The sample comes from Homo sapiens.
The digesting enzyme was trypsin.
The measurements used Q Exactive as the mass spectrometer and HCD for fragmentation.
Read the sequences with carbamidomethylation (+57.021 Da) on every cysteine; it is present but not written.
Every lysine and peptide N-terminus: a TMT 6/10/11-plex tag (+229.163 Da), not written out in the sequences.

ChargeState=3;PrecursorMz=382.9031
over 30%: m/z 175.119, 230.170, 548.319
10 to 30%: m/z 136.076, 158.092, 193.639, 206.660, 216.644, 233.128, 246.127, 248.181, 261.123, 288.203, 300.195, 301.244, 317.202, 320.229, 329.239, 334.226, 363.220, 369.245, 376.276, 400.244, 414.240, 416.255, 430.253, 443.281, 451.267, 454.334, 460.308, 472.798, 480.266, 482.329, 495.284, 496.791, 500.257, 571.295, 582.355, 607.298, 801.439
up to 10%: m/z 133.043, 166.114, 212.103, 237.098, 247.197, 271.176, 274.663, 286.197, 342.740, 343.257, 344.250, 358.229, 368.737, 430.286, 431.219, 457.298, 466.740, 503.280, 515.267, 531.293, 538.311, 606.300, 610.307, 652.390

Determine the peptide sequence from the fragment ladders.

Given a precursor m/z of 382.9031 and a charge of 3+, the neutral mass equals 1145.687 Da.

From the C-terminus, the y series, with water plus one proton (19.018) as its origin:
y1 175.119: +156.101 = R
y2 288.203: +113.084 = L/I
y3 451.267: +163.064 = Y
y4 548.319: +97.052 = P
Whole peptide (MH+) minus the last y ion: 598.38 = an unread stretch

b series from the N-terminal end, starting value H+ (1.007):
b1 329.239: +328.232 = V with the terminal +229.16
b2 443.281: +114.042 = N

From b 443.281, y 548.319 and the neutral mass: 156.10 = R

Calculated mass 1145.687 Da; matched peptide VNRPYLR. The ladders do not distinguish L from I.

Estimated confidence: 99%
Fragment matches: 175.119 (y(1)+), 288.203 (y(2)+), 451.267 (y(3)+), 548.319 (y(4)+), 274.663 (y(4)++), 329.239 (b(1)+), 443.281 (b(2)+), 300.195 (b(3)++), 430.253 (b(5)++), 158.092 (y(1)-NH3+), 271.176 (y(2)-NH3+), 531.293 (y(4)-NH3+), 801.439 (y(6)-NH3+), 582.355 (b(3)-NH3+), 301.244 (a(1)+), 136.076 (Imm-Y), 230.170 (whole tag)